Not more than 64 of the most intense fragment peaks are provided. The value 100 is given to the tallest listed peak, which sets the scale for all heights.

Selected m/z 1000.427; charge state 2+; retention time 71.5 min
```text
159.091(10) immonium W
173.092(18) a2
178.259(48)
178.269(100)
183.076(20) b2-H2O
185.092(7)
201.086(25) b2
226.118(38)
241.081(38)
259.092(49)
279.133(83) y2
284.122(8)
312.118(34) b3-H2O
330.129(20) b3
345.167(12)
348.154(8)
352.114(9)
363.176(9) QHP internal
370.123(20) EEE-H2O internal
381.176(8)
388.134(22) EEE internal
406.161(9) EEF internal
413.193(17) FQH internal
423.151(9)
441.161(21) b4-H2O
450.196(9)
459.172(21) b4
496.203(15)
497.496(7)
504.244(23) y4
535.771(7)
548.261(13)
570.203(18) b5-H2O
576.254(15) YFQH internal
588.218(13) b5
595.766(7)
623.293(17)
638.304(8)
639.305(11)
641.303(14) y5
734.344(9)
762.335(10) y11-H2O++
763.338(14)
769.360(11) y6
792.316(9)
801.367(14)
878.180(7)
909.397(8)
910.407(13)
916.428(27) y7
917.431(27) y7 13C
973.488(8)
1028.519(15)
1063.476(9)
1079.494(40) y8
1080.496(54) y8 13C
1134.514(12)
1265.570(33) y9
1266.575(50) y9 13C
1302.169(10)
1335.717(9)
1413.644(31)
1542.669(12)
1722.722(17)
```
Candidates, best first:
  EAEEEFWYFQHPQPY	99%
Matched intensity: 51%
From protein: NADH dehydrogenase [ubiquinone] 1 beta subcomplex subunit 9 (NDUFB9, A0A8I5MUP4)
Position in protein: 110-124
Measured neutral mass: 1998.839 Da
Cleavage: one end was not made by the enzyme

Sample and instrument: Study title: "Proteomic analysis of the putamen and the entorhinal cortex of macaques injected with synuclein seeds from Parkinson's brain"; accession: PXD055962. Conditions of this sample: organism: Papio (baboon). The proteins were cleaved with trypsin. Measured on Orbitrap Fusion Lumos (HCD).